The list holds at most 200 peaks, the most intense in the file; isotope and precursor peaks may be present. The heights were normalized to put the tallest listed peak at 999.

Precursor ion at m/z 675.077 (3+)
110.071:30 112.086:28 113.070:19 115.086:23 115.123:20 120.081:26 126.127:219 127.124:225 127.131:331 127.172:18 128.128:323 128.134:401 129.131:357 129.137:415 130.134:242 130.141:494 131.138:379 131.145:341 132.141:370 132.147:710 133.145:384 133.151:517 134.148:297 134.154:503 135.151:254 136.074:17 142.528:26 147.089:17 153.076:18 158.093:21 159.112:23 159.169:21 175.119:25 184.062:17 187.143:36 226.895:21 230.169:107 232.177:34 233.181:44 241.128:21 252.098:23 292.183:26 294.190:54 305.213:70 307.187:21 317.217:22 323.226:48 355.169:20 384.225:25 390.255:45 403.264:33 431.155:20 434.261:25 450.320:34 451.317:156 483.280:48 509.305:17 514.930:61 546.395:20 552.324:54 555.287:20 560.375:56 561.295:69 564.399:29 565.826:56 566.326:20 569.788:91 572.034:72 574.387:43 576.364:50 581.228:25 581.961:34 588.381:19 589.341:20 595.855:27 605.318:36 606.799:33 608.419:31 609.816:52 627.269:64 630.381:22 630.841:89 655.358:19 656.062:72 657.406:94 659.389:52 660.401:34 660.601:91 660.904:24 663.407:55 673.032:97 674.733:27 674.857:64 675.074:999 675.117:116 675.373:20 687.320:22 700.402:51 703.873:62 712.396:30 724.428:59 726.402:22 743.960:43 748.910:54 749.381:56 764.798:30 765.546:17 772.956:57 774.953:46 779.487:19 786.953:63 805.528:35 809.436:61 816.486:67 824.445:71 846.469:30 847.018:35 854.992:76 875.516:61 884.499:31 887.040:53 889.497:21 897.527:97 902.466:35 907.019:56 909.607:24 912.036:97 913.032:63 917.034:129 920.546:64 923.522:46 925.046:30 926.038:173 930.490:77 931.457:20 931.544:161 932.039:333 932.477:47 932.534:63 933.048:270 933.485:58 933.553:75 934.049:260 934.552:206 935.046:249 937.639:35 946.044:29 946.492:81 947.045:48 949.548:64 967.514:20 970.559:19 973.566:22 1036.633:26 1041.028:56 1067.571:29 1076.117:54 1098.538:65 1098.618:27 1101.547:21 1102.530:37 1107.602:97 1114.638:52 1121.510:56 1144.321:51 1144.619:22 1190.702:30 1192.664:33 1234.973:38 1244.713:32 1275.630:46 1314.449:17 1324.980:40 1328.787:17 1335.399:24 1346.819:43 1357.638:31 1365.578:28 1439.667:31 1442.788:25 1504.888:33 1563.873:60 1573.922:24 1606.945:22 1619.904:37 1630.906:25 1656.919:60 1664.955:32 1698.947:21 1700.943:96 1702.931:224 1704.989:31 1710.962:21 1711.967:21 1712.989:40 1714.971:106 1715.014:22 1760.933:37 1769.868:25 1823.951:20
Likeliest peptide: (+304.21)-GLTTRPGSGLTNIK(+304.21) [90%]
Protein: Amyloid-beta precursor protein (APP, P05067); Protein's organism: Homo sapiens; Neutral mass: 2022.209 Da; Residues the ladder does not order: G1-L2, P6-G7, S8-L10, T11-N12
Fragment matches: precursor^3 (675.074), reporter (132.147), reporter (133.151), reporter (134.154), reporter (130.141), reporter (129.137), reporter (128.134), reporter (133.145), reporter (131.138), reporter (132.141), reporter (129.131), reporter (131.145), reporter (127.131), reporter (128.128), reporter (134.148), reporter (135.151), reporter (130.134), reporter (127.124), reporter (126.127), y1 (451.317), intact tag (305.213), b5-NH3 (816.486), b13^2 (786.953), y11^2 (724.428), b3 (576.364), y12^2 (774.953), y4^2 (390.255), y10 (1346.819), b10 (1244.713), y9 (1190.702), y2 (564.399), immonium R-NH3 (112.086), y9^2 (595.855), y7 (1036.633), b12-NH3 (1442.788), y2-H2O (546.395), b7-NH3 (970.559), y4 (779.487), y10-H2O (1328.787)

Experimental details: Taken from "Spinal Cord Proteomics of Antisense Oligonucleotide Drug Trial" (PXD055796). Sample species: Homo sapiens. Recorded for this sample: run type: fraction series; material: spinal cord tissue; extract: high-pH reversed-phase peptide fraction; fraction: 25. Digestion: trypsin. Spectra from Orbitrap Astral, fragmentation method HCD.